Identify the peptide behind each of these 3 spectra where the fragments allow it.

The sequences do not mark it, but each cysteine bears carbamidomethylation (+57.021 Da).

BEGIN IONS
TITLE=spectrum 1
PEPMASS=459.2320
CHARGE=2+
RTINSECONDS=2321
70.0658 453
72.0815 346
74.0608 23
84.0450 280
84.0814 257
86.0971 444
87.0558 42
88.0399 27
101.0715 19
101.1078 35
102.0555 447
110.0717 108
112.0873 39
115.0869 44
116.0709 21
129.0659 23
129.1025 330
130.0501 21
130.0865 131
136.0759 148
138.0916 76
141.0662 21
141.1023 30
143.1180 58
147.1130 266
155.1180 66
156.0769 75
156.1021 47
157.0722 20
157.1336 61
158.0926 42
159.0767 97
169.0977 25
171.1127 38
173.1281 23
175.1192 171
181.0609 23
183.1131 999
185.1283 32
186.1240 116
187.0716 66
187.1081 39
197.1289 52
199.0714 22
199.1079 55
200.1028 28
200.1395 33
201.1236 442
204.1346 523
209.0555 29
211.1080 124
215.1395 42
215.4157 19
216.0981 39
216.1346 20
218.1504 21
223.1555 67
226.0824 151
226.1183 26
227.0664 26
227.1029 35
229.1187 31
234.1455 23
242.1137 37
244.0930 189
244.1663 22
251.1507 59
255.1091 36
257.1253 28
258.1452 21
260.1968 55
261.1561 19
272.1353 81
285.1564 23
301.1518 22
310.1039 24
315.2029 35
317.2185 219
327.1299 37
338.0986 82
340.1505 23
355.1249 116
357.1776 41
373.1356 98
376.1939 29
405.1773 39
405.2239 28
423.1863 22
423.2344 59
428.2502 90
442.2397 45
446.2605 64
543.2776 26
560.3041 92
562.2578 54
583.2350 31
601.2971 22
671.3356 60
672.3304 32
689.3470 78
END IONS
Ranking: {"EVENELGK": "99%"}
PTMs: none | Species: Staphylococcus aureus
Peak identities:
- y2, 204.13
- a1, 102.06
- L/I immonium, 86.10
- a2, 201.12
- V immonium, 72.08
- y1-H2O, 129.10
- E-H2O immonium, 84.05
- y1, 147.11
- K-NH3 immonium, 84.08
- y3, 317.22
- y1-NH3, 130.09
- b2-H2O, 211.11
- y2-H2O, 186.12
- internal-ENE-H2O, 355.12
- internal-ENE, 373.14
- y5, 560.30
- y4-H2O, 428.25
- y6, 689.35
- y4, 446.26
- y6-H2O, 671.34
- N immonium, 87.06
- internal-NEL, 357.18
- y2-NH3, 187.11
- K immonium, 101.11
- b2, 229.12
- b5-H2O, 583.24
- y5-NH3, 543.28
- b3-H2O, 340.15

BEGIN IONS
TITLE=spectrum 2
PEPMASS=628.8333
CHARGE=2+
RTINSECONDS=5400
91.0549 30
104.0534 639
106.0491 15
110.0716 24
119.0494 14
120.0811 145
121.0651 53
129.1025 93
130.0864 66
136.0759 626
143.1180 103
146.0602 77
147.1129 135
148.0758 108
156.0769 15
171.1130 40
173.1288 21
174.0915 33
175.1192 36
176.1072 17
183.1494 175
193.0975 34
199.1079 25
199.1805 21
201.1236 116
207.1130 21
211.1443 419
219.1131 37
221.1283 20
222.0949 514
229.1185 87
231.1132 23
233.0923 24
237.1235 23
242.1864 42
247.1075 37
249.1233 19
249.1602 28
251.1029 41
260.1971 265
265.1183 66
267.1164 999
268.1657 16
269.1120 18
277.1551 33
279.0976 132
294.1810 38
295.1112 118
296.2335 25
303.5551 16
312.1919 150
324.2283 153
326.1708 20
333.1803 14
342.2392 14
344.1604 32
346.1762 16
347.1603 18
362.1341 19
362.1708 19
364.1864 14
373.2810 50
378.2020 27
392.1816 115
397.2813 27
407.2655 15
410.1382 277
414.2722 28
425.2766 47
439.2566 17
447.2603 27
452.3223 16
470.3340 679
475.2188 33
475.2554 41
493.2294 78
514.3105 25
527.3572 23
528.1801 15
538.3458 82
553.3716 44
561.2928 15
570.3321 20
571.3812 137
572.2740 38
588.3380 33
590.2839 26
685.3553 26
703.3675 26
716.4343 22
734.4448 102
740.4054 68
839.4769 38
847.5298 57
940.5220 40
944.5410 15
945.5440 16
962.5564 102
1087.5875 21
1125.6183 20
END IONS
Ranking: {"MYDLYTPLIK": "50%", "MYDIYTPLIK": "50%"}
Peak identities (top candidate):
- a2, 267.12
- y4, 470.33
- M immonium, 104.05
- Y immonium, 136.08
- internal-PL, 211.14
- b3, 410.14
- y2, 260.20
- internal-PL-CO, 183.15
- internal-PLI, 324.23
- internal-TPL, 312.19
- y5, 571.38
- y1, 147.11
- internal-YD, 279.10
- b2, 295.11
- internal-DL-CO, 201.12
- internal-YDL, 392.18
- y8, 962.56
- y6, 734.44
- y1-H2O, 129.10
- internal-DL, 229.12
- internal-DLYT, 493.23
- y1-NH3, 130.09
- internal-YT, 265.12
- y7, 847.53
- y3, 373.28
- internal-TPLI, 425.28
- y5-H2O, 553.37
- y2-H2O, 242.19
- internal-LYTP, 475.26
- internal-YD-CO, 251.10
- internal-TP-CO, 171.11
- internal-TPL-H2O, 294.18
- internal-YT-H2O, 247.11
- internal-LY, 277.16
- internal-YTP-H2O, 344.16
- internal-LY-CO, 249.16
- internal-LYT, 378.20
- internal-TP, 199.11
- internal-YT-CO, 237.12
- y6-H2O, 716.43
- y9, 1125.62
- internal-YTP, 362.17
- y4-H2O, 452.32
- y8-H2O M+1, 945.54
- y8-H2O, 944.54

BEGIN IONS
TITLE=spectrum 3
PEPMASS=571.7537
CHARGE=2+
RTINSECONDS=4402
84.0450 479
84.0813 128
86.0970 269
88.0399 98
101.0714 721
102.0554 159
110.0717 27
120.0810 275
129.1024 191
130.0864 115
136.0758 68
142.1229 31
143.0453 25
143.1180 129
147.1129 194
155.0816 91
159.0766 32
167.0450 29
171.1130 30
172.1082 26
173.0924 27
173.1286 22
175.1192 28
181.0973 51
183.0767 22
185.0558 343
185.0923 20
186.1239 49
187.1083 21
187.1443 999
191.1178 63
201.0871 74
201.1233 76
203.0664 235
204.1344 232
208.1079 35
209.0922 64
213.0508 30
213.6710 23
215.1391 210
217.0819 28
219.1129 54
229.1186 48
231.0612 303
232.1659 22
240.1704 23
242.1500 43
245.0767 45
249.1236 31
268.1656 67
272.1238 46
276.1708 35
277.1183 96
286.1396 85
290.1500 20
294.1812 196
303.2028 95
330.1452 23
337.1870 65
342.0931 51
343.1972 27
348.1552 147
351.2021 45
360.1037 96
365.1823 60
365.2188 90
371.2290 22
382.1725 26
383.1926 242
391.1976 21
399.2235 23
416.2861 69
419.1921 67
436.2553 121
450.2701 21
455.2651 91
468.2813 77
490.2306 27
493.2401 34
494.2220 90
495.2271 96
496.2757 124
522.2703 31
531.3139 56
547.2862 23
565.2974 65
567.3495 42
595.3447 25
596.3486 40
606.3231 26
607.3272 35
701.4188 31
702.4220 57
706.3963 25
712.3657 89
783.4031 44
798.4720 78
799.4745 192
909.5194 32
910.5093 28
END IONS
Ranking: {"DDEAFEAAFK": "99%"}
PTMs: none | Species: Staphylococcus aureus
Peak identities:
- E-H2O immonium, 84.05
- b2, 231.06
- F immonium, 120.08
- a2, 203.07
- y2, 294.18
- y1, 147.11
- y1-H2O, 129.10
- E immonium, 102.06
- internal-EAF, 348.16
- K-NH3 immonium, 84.08
- y4, 436.26
- y1-NH3, 130.09
- a1, 88.04
- b3, 360.10
- y3, 365.22
- y6, 712.37
- internal-AFEA, 419.19
- y5, 565.30
- b3-H2O, 342.09
- internal-EAA, 272.12
- y7, 783.40
- y2-H2O, 276.17
- b2-H2O, 213.05
- y5-H2O, 547.29
- internal-EAF-H2O, 330.15
- internal-AAF, 290.15
Another precursor seems to contribute: TLQPGLDLVGK, 2+, precursor 570.84. Ions: y2 204.13, b2 215.14, y3 303.20, b3 343.20, y4 416.29, y5 531.31, y7 701.42, y8 798.47

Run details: In terms of species, the sample is from Staphylococcus aureus. Experimental condition: strain: SA191REV (sequence type 239); material: cells; medium: LB. Protease used: trypsin. MS instrument: Q Exactive HF.